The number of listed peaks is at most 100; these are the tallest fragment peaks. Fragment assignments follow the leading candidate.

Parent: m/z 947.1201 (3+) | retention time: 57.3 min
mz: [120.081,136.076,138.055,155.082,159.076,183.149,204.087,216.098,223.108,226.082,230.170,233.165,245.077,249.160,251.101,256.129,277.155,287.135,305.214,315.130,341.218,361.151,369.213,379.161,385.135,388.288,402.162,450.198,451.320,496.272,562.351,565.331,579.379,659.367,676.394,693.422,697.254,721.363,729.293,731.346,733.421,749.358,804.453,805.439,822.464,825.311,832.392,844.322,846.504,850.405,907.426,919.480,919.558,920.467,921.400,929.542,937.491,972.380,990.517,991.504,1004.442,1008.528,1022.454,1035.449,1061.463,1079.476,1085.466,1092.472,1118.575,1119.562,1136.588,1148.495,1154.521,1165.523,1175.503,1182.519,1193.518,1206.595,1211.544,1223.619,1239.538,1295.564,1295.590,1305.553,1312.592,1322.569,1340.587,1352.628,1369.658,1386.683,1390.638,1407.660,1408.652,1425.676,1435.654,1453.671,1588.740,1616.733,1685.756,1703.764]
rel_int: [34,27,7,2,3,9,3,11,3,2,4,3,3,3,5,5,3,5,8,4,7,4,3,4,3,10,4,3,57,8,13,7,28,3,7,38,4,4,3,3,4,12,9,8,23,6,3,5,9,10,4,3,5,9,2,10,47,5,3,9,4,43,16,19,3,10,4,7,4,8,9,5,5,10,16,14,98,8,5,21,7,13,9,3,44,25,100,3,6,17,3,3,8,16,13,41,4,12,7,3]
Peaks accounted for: 120.081: immonium F | 136.076: immonium Y | 155.082: internal GP | 159.076: b2+ | 216.098: internal SQ | 223.108: internal YS-CO | 245.077: internal DE | 249.160: internal IY-CO | 251.101: internal YS | 256.129: b3+ | 277.155: internal IY | 287.135: internal SQA | 305.214: whole tag | 315.130: internal QAD | 341.218: a4+ | 361.151: internal YSQ-H2O | 369.213: b4+ | 379.161: internal YSQ | 402.162: internal SQAD | 450.198: internal YSQA | 451.320: y1+ | 562.351: y2-NH3+ | 579.379: y2+ | 676.394: y3-NH3+ | 693.422: y3+ | 721.363: a7+ | 731.346: b7-H2O+ | 749.358: b7+ | 804.453: y4-H2O+ | 805.439: y4-NH3+ | 822.464: y4+ | 832.392: b8-H2O+ | 850.405: b8+ | 907.426: b9+ | 919.480: y5-H2O+ | 920.467: y5-NH3+ | 937.491: y5+ | 990.517: y6-H2O+ | 991.504: y6-NH3+ | 1004.442: b10-H2O+ | 1008.528: y6+ | 1022.454: b10+ | 1061.463: b11-H2O+ | 1079.476: b11+ | 1118.575: y7-H2O+ | 1119.562: y7-NH3+ | 1136.588: y7+ | 1165.523: a12+ | 1175.503: b12-H2O+ | 1193.518: b12+ | 1206.595: y8-NH3+ | 1223.619: y8+ | 1312.592: a13+ | 1322.569: b13-H2O+ | 1340.587: b13+ | 1369.658: y22++ | 1386.683: y9+ | 1425.676: a14+ | 1435.654: b14-H2O+ | 1453.671: b14+ | 1588.740: a15+ | 1616.733: b15+ | 1685.756: b16-H2O+ | 1703.764: b16+
ID: TGPIQDHTGDGNFIYSQADENQK[+304.2071]
Probability: 0.99
Mods: a TMTpro tag on K23
Calculated monoisotopic mass: 2838.3381 Da
Bond coverage: 20 of 22
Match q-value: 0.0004
Measured neutral mass: 2838.338 Da
Residues the ladder does not order: Q5-H7

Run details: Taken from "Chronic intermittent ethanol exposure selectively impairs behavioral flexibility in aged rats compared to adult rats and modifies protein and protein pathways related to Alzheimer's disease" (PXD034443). Sample species: Rattus norvegicus. Sample conditions: material: hippocampus; time: young adult (8 weeks old at start); tmt mix: ethanol gavage and water gavage rats; fraction: 7. Enzymatic digestion was performed using trypsin. MS/MS acquired on Q Exactive HF.